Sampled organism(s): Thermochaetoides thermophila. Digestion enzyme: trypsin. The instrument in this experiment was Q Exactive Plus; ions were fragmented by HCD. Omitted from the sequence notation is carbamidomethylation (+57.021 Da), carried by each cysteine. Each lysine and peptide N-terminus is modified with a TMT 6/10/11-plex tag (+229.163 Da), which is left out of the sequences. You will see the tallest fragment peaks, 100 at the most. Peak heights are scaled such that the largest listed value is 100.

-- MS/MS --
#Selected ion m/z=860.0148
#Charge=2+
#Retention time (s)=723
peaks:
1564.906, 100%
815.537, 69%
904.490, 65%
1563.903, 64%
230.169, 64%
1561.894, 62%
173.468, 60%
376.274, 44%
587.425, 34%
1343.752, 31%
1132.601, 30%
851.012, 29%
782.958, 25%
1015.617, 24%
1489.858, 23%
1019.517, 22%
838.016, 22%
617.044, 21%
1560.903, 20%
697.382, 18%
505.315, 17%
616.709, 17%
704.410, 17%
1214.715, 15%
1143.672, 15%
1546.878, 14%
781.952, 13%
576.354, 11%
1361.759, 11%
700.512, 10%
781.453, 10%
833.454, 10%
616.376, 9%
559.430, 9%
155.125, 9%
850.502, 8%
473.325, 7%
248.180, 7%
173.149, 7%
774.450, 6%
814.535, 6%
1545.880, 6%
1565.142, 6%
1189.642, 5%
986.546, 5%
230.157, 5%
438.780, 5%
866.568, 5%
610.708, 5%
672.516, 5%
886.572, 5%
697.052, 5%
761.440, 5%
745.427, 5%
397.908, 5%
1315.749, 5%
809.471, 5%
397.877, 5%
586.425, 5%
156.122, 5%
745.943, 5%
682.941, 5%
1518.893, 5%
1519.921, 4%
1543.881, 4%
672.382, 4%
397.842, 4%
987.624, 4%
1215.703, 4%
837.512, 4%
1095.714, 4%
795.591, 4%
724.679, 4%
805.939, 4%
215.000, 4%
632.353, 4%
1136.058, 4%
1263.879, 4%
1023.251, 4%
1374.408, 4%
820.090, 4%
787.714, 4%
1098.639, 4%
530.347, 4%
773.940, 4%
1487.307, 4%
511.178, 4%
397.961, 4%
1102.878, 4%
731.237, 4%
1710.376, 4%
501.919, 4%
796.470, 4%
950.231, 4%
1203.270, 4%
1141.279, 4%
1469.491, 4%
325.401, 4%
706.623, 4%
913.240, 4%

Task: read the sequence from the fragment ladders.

A precursor at m/z 860.0148 with charge 2+ means a neutral mass of 1718.015 Da.

With water plus a proton (19.018) as the starting point, the y ladder from the C-terminus reads:
y1 376.274: +357.256 = K(+229.16)
y2 505.315: +129.041 = E
y3 576.354: +71.039 = A
y4 704.410: +128.056 = Q
y5 833.454: +129.044 = E
y6 904.490: +71.036 = A
y7 1019.517: +115.027 = D
y8 1132.601: +113.084 = L/I
The last y ion falls 586.42 short of MH+, which corresponds to K(+229.16) with the terminal +229.16

Stepping through the b ions from the N-terminus, beginning from a proton (1.007):
b1 587.425: +586.418 = K(+229.16) with the terminal +229.16
b2 700.512: +113.087 = L/I
b3 815.537: +115.025 = D
b4 886.572: +71.035 = A
b5 1015.617: +129.045 = E
b6 1143.672: +128.055 = Q
b7 1214.715: +71.043 = A
b8 1343.752: +129.037 = E
How far from the last b ion to MH+ minus water? 357.26 = K(+229.16)

The sequence assigned to this spectrum is KIDAEQAEK, and its computed mass is 1718.018 Da. The steps do not tell L from I, so the letters chosen there are not shown by the ladders.

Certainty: secure, 99%
Annotated peaks: 230.169 [tag ion] | 376.274 [y1] | 505.315 [y2] | 559.430 [a1] | 576.354 [y3] | 587.425 [b1] | 672.382 [b8(2+)] | 672.516 [a2] | 700.512 [b2] | 704.410 [y4] | 815.537 [b3] | 833.454 [y5] | 851.012 [precursor-H2O(2+)] | 886.572 [b4] | 904.490 [y6] | 987.624 [a5] | 1015.617 [b5] | 1019.517 [y7] | 1132.601 [y8] | 1143.672 [b6] | 1214.715 [b7] | 1315.749 [a8] | 1343.752 [b8]